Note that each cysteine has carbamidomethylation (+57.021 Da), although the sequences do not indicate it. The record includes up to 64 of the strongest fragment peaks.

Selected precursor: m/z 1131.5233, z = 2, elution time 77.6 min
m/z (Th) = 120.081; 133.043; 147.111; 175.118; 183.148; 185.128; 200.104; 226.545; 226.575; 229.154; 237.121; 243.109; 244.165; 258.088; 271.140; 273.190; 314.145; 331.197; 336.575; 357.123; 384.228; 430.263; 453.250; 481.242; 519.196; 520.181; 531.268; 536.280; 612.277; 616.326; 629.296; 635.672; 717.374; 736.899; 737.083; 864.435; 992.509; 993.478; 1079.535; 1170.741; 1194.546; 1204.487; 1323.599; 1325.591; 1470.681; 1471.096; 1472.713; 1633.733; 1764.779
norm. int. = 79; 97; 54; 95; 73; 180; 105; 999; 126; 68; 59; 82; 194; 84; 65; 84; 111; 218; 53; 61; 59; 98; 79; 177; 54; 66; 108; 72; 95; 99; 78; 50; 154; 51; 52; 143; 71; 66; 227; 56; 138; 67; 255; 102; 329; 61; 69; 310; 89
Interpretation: LAAQNMYFEDSGAFTGEVSPK (prob. 99%)
Mods: none
Molecular formula: C100H148N24O34S
Mass error: +0.4 ppm
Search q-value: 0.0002
Taxon: Fervidobacterium changbaicum
Neutral mass: 2261.032 Da
Peak assignments: 120.081 [imm. F], 147.111 [y1], 185.128 [b2], 200.104 [AQ internal], 243.109 [QN internal], 244.165 [y2], 271.140 [AAQ internal], 314.145 [AQN internal], 331.197 [y3], 384.228 [b4], 430.263 [y4], 481.242 [b5-NH3], 531.268 [y11-H2O^2], 612.277 [b6-NH3], 616.326 [y6], 629.296 [b6], 717.374 [y7], 864.435 [y8], 992.509 [y10], 1079.535 [y11], 1194.546 [y12], 1323.599 [y13], 1470.681 [y14], 1633.733 [y15], 1764.779 [y16]

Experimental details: The sample analysed here came from Fervidobacterium changbaicum. Sample details: strain: CBS-1; genome: CP026721. Proteolysis: trypsin. Data acquired on Orbitrap Exploris 480.